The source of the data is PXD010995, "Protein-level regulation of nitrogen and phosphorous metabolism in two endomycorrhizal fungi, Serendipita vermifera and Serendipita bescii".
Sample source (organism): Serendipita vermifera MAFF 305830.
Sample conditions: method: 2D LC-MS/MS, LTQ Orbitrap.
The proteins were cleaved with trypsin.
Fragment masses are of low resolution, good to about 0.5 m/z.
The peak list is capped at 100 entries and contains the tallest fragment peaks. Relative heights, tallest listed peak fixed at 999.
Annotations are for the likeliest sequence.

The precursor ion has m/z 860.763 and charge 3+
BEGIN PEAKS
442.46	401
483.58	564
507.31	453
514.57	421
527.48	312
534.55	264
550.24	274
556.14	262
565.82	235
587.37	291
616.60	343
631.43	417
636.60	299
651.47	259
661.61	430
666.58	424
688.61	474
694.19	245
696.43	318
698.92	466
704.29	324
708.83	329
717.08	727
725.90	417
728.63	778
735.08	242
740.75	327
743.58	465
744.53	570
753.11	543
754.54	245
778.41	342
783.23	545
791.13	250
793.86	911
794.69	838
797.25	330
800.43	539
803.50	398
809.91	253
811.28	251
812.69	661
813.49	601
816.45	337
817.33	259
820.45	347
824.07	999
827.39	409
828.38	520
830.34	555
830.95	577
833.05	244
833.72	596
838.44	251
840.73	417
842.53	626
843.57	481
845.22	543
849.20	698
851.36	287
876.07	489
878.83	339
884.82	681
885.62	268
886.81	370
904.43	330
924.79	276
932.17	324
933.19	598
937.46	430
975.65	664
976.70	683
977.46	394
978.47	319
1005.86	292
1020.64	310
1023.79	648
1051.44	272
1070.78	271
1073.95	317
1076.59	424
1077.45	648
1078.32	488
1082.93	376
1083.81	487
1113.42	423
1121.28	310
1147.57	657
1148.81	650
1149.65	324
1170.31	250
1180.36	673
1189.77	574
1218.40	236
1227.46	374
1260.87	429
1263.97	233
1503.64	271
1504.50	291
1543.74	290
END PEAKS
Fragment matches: 442.46 is y4 | 812.69 is y7 | 975.65 is y8 | 1076.59 is y9 | 1147.57 is y10 | 1082.93 is y20^2+ | 514.57 is b4 | 631.43 is b11^2+ | 753.11 is b14^2+ | 803.50 is b15^2+ | 651.47 is y12-18^2+ or y18-18^3+
Top candidate: FIRPPYGSIN(+0.98)DATATYIQ(+0.98)QTHGK, probability 0.45; or FIRPPYGSIN(+0.98)DATATYIQQ(+0.98)THGK, probability 0.35; or another sequence or form, probability 0.20
The fragments leave the site open.